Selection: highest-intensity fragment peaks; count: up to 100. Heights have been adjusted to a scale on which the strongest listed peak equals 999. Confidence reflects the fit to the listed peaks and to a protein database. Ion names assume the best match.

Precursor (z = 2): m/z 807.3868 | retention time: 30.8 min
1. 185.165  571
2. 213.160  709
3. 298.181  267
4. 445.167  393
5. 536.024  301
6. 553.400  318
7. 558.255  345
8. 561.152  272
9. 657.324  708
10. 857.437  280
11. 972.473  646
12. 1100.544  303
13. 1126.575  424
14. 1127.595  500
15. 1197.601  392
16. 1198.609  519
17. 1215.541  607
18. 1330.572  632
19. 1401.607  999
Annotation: y4+ = 445.167; y5+ +L = 558.255; y6+ +V = 657.324; y8+ +TV = 857.437; y9+ +D = 972.473; y12+ +DGA = 1215.541; y13+ +D = 1330.572; y14+ +A = 1401.607; b2+ +VL = 213.160; a2+ = 185.165
Matches:
1. VLADDGADTVVLDSSH [99%]
Modifications: none
Formula: C67H108N18O28
Calculated monoisotopic mass: 1612.7580 Da
Intensity explained: 64%
Bonds covered: 8 of 15
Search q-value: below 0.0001
Protein: Ubiquinone/menaquinone biosynthesis C-methyltransferase UbiE (ubiE2, A0A0D8FUA6)
Organism: Ferrimicrobium acidiphilum
Measured neutral mass: 1612.759 Da
Residues the ladder does not order: V1-L2, D5-A7, T9-V10, D13-H16

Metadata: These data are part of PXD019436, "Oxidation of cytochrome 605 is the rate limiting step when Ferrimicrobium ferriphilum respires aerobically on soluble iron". The analysed material came from Ferrimicrobium acidiphilum DSM 19497. Cleaved with trypsin. Data were collected with HCD fragmentation on Orbitrap Fusion.